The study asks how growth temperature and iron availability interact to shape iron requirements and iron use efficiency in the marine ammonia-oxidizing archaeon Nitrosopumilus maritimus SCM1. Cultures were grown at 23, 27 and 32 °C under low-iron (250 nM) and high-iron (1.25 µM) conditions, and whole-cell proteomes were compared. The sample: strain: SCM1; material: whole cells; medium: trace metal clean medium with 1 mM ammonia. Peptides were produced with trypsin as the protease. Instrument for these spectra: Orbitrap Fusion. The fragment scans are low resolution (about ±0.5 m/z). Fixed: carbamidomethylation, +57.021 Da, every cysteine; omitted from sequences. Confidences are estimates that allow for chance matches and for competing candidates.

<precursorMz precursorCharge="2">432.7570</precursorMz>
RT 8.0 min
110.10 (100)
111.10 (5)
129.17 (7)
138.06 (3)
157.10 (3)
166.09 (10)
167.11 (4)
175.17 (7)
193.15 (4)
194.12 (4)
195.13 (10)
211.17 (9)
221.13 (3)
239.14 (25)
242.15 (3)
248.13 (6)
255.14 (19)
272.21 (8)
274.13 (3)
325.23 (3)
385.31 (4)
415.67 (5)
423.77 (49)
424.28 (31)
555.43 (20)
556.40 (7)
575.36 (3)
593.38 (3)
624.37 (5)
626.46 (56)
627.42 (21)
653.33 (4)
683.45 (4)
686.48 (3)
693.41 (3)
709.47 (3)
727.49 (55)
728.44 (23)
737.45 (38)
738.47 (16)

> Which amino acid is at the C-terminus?
The residue is arginine (R).

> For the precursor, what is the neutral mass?
863.499 Da = 2 × (m/z − 1.00728).

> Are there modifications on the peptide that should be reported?
No reportable modification.

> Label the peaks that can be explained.
626.46: y6
727.49: y7
423.77: prec-H2O++
239.14: b2
728.44: y7 isotope
627.42: y6 isotope
555.43: y5
255.14: y2-NH3
211.17: a2
272.21: y2
175.17: y1
556.40: y5 isotope
385.31: y3
709.47: y7-H2O
575.36: b6-H2O
157.10: y1-H2O
221.13: b2-H2O
593.38: b6

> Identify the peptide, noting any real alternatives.
HTAGILPR (confidence 99%)